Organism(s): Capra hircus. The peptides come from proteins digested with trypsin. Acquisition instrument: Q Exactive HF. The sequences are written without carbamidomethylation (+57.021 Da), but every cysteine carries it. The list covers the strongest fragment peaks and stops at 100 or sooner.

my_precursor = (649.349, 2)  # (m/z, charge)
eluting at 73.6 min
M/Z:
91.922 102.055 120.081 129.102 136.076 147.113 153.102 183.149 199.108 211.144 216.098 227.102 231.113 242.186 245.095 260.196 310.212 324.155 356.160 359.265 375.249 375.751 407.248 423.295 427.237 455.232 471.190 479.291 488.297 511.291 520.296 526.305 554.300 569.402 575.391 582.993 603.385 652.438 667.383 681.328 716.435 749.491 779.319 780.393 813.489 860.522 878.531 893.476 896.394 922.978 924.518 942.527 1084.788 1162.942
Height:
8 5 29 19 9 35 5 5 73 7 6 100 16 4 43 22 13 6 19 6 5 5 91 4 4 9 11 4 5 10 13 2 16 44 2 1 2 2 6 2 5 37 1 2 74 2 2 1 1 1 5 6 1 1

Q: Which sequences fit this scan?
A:
- [Gln->pyro-Glu]-QFPEPM[Oxidation]PLVLK: very high, 99%

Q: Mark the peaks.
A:
  147.11 y1 +K
  260.20 y2 +L
  359.27 y3 +V
  569.40 y5 +PL
  716.44 y6 +M[Oxidation]
  813.49 y7 +P
  407.25 y7++
  942.53 y8 +E
  520.30 y9++ +P
  356.16 b3 +[Gln->pyro-Glu]-QFP
  129.10 y1-H2O
  242.19 y2-H2O
  652.44 y6-CH4SO
  749.49 y7-CH4SO
  375.25 y7-CH4SO++
  878.53 y8-CH4SO
  924.52 y8-H2O
  488.30 y9-CH4SO++
  511.29 y9-H2O++
  231.11 a2
  183.15 int(PL-CO)
  199.11 int(PE-CO)
  211.14 int(PL)
  227.10 int(PE)
  245.10 int(PM[Oxidation])
  310.21 int(PLV)
  324.16 int(PEP)
  423.30 int(PLVL)
  455.23 int(PM[Oxidation]PL)
  471.19 int(PEPM[Oxidation])
  554.30 int(PM[Oxidation]PLV)
  667.38 int(PM[Oxidation]PLVL)
  681.33 int(PEPM[Oxidation]PL)
  102.06 immonium E
  120.08 immonium F

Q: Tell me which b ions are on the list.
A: b3.

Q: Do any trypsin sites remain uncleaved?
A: It has none.